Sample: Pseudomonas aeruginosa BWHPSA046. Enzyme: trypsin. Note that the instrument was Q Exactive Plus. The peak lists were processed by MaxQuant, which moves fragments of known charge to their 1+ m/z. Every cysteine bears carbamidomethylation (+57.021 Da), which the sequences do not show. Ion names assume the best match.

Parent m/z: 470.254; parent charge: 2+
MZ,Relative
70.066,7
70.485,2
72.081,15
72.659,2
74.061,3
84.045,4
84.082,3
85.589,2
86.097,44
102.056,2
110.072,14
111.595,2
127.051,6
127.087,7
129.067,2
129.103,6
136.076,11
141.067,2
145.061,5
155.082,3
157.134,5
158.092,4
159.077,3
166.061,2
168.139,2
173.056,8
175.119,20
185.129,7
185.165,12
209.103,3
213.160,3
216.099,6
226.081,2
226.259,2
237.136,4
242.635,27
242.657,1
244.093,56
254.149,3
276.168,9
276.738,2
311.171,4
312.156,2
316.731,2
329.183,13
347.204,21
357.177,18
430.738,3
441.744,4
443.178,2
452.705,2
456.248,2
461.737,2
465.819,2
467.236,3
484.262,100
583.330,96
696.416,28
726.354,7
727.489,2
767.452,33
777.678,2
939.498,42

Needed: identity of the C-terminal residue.
R, arginine.

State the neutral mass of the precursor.
938.493 Da, from (m/z − 1.00728) × 2.

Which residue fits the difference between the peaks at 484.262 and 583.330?
The residue matching the gap of 99.068 is valine (V), residue mass 99.068.

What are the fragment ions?
* 175.119 = y(1) +R
* 276.168 = y(2) +T
* 347.204 = y(3) +A
* 484.262 = y(4) +H
* 242.635 = y(4) 2+
* 583.330 = y(5) +V
* 696.416 = y(6) +L
* 767.452 = y(7) +A
* 441.744 = y(8) 2+ +D
* 173.056 = b(2) +GD
* 244.093 = b(3) +A
* 357.177 = b(4) +L
* 456.248 = b(5) +V
* 158.092 = y(1)-NH3
* 467.236 = y(4)-NH3
* 226.081 = b(3)-H2O
* 145.061 = a(2)
* 216.099 = a(3)
* 329.183 = a(4)
* 461.737 = precursor-NH3 2+
* 939.498 = precursor
* 157.134 = internal AL-CO
* 185.129 = internal AL
* 185.165 = internal LV-CO
* 209.103 = internal HA
* 213.160 = internal LV
* 237.136 = internal VH
* 72.081 = imm. V
* 74.061 = imm. T
* 86.097 = imm. L/I
* 110.072 = imm. H

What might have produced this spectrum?
GDALVHATR, probability 99%

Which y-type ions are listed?
y1, y2, y3, y4, y5, y6, y7 and y8.

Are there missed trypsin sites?
No missed sites.

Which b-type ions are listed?
b2, b3, b4 and b5.

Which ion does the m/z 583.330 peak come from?
Identity of m/z 583.330: y(5) - the last 5 residues (VHATR), charge 1+.